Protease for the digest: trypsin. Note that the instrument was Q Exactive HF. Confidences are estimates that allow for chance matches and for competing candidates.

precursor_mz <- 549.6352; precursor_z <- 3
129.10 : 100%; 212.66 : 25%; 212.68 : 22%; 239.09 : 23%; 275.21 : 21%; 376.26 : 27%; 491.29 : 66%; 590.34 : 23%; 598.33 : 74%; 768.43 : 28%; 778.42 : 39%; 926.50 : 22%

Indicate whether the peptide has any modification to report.
No modifications to list.

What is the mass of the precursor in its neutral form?
In daltons, 1645.884, from (m/z − 1.00728) × 3.

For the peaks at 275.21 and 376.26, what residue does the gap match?
For a gap of 101.05, the match is threonine (T), with residue mass 101.05.

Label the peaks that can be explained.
{"275.21": "y2", "376.26": "y3", "491.29": "y4", "590.34": "y5", "778.42": "y7", "598.33": "b5", "768.43": "b7", "926.50": "b9", "129.10": "y1-H2O"}

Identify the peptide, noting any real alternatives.
1) ALREQLGTGMVDTKK: 99%

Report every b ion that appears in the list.
b5, b7 and b9.

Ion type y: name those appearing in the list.
y2, y3, y4, y5 and y7.

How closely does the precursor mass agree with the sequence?
The theoretical m/z is 549.6347, which gives an error of +1.0 ppm.